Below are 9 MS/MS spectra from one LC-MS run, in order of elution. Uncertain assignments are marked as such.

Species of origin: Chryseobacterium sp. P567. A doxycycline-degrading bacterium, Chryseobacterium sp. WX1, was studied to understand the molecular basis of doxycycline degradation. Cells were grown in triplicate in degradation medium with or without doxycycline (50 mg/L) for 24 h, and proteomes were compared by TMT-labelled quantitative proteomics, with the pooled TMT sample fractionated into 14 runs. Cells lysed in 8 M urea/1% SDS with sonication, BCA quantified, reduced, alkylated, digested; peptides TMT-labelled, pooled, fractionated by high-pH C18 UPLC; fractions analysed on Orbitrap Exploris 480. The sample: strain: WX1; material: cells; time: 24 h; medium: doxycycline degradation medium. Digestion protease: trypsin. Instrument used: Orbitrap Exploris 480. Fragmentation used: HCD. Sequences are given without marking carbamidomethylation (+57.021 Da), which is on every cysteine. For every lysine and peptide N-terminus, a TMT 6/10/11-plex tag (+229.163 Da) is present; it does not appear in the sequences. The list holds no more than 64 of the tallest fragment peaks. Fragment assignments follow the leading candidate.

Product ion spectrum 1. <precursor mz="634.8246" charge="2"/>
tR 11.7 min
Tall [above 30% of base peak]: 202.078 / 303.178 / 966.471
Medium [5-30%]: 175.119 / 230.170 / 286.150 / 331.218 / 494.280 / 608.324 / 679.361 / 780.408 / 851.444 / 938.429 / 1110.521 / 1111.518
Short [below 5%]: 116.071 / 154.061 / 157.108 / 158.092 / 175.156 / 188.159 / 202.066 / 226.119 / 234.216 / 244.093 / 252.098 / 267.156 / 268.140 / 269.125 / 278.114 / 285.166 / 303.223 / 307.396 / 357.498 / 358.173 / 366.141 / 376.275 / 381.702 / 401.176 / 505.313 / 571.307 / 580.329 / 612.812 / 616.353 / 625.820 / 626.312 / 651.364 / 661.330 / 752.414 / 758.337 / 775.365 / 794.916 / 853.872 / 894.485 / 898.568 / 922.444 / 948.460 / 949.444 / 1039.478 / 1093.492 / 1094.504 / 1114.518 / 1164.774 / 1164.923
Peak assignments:
y1 +R 175.119
y2 +Q 303.178
y6 661.330
y7 +N 775.365
y8 +Y 938.429
b1 +T 331.218
b2 +Y 494.280
b3 +N 608.324
b4 +A 679.361
b5 +T 780.408
b6 +A 851.444
b7 +D 966.471
y1-H2O 157.108
y1-NH3 158.092
y2-H2O 285.166
y2-NH3 286.150
y3-NH3 401.176
y7-NH3 758.337
b7-H2O 948.460
b7-NH3 949.444
a1 303.223
a3 580.329
a4 651.364
a5 752.414
p-H2O^2+ 625.820
p-NH3^2+ 626.312
int(DQ) 244.093
int(YN) 278.114
int(NATA) 358.173
tag ion 230.170
Sequence: TYNATADQR
Match confidence: 99%

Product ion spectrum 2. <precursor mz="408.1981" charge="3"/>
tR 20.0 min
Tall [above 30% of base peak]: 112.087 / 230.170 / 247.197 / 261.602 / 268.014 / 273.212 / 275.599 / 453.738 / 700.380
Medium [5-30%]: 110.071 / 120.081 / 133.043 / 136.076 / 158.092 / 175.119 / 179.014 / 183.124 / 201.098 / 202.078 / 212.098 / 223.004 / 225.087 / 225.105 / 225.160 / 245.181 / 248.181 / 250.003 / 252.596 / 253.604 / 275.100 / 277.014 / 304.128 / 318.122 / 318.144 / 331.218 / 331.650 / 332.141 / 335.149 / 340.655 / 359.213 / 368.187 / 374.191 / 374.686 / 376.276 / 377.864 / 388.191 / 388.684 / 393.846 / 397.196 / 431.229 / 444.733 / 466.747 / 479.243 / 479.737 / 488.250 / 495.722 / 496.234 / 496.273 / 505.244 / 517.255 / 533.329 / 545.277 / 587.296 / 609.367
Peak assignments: nothing assigned
Sequence: unassigned

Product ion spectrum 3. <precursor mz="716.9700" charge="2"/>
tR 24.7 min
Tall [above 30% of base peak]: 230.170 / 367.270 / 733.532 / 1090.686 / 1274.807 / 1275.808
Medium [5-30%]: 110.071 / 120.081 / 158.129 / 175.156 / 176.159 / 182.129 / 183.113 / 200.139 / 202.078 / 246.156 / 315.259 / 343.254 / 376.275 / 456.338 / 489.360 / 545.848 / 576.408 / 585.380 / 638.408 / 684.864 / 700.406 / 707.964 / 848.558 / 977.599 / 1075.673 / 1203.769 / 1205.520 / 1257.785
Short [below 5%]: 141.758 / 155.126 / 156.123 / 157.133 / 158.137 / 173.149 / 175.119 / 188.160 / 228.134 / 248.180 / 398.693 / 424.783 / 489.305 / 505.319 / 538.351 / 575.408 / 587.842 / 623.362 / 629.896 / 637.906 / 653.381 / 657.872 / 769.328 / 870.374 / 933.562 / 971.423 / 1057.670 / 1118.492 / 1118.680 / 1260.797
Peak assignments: nothing assigned
Sequence: unidentified

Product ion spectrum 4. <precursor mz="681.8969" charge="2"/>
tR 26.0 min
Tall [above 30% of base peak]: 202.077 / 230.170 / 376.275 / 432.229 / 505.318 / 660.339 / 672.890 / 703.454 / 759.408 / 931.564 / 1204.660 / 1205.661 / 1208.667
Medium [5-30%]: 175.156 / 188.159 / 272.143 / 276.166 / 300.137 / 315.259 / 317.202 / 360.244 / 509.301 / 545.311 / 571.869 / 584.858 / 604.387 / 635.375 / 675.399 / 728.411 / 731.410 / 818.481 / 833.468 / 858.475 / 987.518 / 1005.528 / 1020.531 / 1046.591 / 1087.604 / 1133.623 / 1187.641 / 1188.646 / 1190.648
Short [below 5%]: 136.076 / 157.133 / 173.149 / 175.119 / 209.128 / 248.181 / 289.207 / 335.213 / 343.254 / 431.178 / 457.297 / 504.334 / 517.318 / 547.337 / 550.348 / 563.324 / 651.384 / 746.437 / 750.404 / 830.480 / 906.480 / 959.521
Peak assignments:
y1 +K 376.275
y2 +Q 504.334
y3 +M 635.375
y4 +D 750.404
y6 +GV 906.480
y7 +N 1020.531
b1 +L 343.254
b2 +N 457.297
b5 +GVD 728.411
b7 +MQ 987.518
a1 315.259
a7 959.521
p-H2O^2+ 672.890
tag ion 230.170
Sequence: LNGVDMQK
Match confidence: 70%

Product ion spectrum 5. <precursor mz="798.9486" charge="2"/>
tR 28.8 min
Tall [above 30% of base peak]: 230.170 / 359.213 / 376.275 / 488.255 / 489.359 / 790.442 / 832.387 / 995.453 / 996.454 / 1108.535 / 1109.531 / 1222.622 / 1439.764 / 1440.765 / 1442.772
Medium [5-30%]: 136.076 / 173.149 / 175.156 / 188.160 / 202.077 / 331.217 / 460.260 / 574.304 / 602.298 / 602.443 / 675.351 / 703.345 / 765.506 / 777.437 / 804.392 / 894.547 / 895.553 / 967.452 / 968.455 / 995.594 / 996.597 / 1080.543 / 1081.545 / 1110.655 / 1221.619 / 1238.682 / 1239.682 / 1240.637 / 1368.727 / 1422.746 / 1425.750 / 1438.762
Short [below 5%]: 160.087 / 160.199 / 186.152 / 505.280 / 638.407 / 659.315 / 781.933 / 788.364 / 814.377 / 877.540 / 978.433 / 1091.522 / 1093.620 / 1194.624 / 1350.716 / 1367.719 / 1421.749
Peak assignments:
y1 +K 376.275
y2 +L 489.359
y3 +I 602.443
y4 +Y 765.506
y5 +E 894.547
y6 +T 995.594
y8 +EN 1238.682
b1 +E 359.213
b2 +E 488.255
b3 +N 602.298
b4 +T 703.345
b5 +E 832.387
b6 +Y 995.453
b7 +I 1108.535
b8 +L 1221.619
b5-H2O 814.377
b6-NH3 978.433
a1 331.217
a2 460.260
a3 574.304
a4 675.351
a5 804.392
a6 967.452
a7 1080.543
immonium Y 136.076
tag ion 230.170
a6 isotope 968.455
a7 isotope 1081.545
Sequence: EENTEYILK
Match confidence: 99%

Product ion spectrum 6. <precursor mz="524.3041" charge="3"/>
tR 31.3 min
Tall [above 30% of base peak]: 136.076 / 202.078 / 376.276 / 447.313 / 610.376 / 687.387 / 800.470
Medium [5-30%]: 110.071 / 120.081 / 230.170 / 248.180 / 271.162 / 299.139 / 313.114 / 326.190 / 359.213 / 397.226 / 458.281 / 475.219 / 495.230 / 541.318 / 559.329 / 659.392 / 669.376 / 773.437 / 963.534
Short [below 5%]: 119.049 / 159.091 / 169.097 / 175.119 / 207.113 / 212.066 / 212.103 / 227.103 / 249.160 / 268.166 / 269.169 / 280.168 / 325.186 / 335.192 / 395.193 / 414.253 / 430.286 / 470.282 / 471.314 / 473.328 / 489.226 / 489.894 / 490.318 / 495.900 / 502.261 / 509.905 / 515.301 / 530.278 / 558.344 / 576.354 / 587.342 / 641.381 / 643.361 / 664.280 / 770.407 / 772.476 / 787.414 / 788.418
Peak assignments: nothing assigned
Sequence: unassigned

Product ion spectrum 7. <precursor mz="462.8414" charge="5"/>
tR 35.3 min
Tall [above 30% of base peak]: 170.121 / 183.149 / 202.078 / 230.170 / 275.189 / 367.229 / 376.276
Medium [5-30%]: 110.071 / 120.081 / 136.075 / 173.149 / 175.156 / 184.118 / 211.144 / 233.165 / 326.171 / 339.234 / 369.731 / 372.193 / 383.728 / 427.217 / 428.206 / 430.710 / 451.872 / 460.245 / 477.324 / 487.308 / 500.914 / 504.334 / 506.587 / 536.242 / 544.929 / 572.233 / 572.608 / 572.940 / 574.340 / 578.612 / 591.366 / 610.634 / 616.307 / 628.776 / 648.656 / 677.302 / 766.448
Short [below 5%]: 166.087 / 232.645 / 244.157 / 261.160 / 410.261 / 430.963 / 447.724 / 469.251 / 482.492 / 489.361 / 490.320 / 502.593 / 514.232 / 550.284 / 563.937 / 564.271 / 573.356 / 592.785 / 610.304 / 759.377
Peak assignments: nothing assigned
Sequence: none found

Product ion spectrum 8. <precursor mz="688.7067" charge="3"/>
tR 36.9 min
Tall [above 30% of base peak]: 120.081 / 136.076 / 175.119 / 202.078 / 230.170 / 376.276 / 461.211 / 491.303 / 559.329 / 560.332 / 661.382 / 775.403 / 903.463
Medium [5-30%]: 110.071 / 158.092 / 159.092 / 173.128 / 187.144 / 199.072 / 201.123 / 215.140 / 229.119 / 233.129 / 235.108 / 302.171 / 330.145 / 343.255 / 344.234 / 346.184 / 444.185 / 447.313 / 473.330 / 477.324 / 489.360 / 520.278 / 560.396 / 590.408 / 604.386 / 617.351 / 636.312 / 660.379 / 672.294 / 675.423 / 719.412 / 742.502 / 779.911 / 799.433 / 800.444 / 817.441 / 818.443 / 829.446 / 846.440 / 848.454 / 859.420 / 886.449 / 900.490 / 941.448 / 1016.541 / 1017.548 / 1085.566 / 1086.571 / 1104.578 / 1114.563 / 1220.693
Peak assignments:
y1 +K 376.276
y2 +D 491.303
y3 +I 604.386
y4 +D 719.412
y5 +E 848.454
b3 +DTI 559.329
b4 +T 660.379
b5 +D 775.403
b6 +A 846.440
b7 +G 903.463
b8 +L 1016.541
b9-H2O 1085.566
a6 818.443
tag ion 230.170
Sequence: DTITDAGLSIEDIDK
Match confidence: 99%

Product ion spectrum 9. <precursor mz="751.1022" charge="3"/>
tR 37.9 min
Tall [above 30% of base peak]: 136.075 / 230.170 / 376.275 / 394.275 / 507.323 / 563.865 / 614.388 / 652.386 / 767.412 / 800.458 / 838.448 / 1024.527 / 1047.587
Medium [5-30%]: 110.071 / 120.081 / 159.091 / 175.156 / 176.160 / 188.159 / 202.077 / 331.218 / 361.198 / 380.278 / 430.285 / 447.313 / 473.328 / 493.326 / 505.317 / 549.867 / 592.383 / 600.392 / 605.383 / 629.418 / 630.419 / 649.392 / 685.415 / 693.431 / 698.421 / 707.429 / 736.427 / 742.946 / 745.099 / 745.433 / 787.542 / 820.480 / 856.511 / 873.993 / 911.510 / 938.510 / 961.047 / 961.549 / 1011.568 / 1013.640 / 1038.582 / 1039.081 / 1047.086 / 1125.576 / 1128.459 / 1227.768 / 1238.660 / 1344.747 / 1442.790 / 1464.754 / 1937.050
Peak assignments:
y1 +K 376.275
y2 +E 505.317
y3 +F 652.386
y4 +D 767.412
y5 +A 838.448
y6 +W 1024.527
y7 +T 1125.576
y8 +I 1238.660
b5 1013.640
b5^2+ 507.323
b6^2+ +I 563.865
b7 +T 1227.768
b7^2+ 614.388
b8^2+ +W 707.429
b9^2+ +A 742.946
b10^2+ +D 800.458
b11^2+ +F 873.993
b12^2+ +E 938.510
b7-H2O^2+ 605.383
b8-H2O^2+ 698.421
p-H2O^3+ 745.099
p-NH3^3+ 745.433
immonium F 120.081
immonium W 159.091
tag ion 230.170
Sequence: ITKPDITWADFEK
Match confidence: 95%